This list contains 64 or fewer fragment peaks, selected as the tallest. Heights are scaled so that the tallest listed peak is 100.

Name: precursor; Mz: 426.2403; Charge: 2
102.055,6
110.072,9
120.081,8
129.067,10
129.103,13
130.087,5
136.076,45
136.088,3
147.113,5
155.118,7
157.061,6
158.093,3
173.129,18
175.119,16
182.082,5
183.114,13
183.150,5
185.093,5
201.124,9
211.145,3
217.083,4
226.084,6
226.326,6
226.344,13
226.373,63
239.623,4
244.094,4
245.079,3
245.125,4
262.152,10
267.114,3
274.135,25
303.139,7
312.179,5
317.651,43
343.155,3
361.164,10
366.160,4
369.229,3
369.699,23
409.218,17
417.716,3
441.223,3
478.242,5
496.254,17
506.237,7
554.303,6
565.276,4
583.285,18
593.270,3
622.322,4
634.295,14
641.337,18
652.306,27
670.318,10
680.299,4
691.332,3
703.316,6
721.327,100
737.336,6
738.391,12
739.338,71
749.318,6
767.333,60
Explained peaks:
| m/z | ion |
|---|---|
| 369.699 | y6++ |
| 641.337 | y5 |
| 175.119 | y1 |
| 738.391 | y6 |
| 110.072 | imm. H |
| 102.055 | imm. E |
| 554.303 | y4 |
| 183.150 | a2 |
| 312.179 | y2 |
| 441.223 | y3 |
| 211.145 | b2 |
| 158.093 | y1-NH3 |
Best hit: LPSLEHR (prob. 0.90)
Mods: none | Elemental formula: C37H62N12O11 | Error: -0.1 ppm | Bonds covered: 6 of 6 | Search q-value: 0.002 | Protein match: Rho guanine nucleotide exchange factor 17 (ARHGEF17, Q96PE2) | Residues: 2003-2009 | Measured neutral mass: 850.466 Da | Order not fixed by the main ion series: none

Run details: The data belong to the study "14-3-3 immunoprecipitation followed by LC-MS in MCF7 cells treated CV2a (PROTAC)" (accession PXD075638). Taxonomy: Homo sapiens. Sample conditions: strain: MCF7; material: cells; extract: pan-14-3-3 immunoprecipitation. Peptides were generated by digestion with trypsin. Fragmentation by HCD; spectra measured on Orbitrap Exploris 480.